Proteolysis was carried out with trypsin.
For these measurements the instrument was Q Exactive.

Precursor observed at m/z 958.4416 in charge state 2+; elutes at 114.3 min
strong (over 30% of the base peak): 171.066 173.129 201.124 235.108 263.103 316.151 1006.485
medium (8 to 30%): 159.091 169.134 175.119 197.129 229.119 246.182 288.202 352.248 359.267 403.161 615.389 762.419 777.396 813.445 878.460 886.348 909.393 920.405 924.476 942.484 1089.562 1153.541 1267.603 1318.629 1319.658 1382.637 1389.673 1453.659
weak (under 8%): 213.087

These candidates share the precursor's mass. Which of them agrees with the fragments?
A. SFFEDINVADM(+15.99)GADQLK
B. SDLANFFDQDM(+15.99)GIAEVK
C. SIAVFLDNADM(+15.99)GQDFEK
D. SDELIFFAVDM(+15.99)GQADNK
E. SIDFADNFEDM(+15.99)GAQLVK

Option E. b and y ions that find a matching peak: 1 for A, 3 for B, 1 for C, 0 for D and 11 for E.

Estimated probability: 0.99
Fragment assignments: {"246.182": "y2", "359.267": "y3", "615.389": "y6", "762.419": "y7", "1006.485": "y9", "1153.541": "y10", "1267.603": "y11", "1382.637": "y12", "1453.659": "y13", "201.124": "b2", "316.151": "b3", "813.445": "y8-CH4SO", "1089.562": "y10-CH4SO", "1318.629": "y12-CH4SO", "1389.673": "y13-CH4SO", "173.129": "a2", "229.119": "ID internal", "235.108": "DF-CO internal", "263.103": "DF internal"}